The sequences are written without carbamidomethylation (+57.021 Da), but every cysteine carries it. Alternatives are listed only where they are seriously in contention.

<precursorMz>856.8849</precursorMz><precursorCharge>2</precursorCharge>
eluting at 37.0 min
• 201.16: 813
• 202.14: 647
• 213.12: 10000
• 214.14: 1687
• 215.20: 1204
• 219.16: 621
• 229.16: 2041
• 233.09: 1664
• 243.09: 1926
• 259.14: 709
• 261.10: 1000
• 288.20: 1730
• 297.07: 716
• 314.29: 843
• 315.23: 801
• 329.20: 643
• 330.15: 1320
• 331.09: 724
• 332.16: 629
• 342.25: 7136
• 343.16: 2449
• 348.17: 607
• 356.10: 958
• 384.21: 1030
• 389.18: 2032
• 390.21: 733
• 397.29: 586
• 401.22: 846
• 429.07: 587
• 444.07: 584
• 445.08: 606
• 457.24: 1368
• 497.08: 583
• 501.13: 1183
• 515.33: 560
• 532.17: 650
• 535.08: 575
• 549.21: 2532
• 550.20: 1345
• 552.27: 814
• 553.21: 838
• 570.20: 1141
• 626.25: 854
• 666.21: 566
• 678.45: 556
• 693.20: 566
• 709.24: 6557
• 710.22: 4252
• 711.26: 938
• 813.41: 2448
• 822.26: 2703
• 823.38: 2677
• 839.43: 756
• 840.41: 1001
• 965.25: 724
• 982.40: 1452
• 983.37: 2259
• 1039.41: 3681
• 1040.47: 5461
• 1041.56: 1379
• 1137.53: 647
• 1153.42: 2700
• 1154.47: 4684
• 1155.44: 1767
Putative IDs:
- LVEMSNGCICCTLR (prob. 99%)
Modifications: only the fixed ones; Mass error: +2.2 ppm; Share of listed intensity explained: 40%; Neutral mass: 1711.755 Da; Residues whose order the peaks leave open: L1-V2, M4-S5, L13-R14
Peak labels: y2 (288.20), y3 (389.18), y4 (549.21), y5 (709.24), y6 (822.26), y7 (982.40), y8 (1039.41), y9 (1153.42), b2 (213.12), b3 (342.25), a3 (314.29), a4 (445.08), y3 isotope (390.21)

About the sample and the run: Taxonomy: Bacillus subtilis subsp. subtilis NCIB 3610 = ATCC 6051 = DSM 10. Conditions of this sample: strain: NCIB 3610; material: pellicle biofilm cells; time: 32 h. Digestion was done with trypsin. These are HCD spectra. Fragment m/z values are accurate only to about 0.5.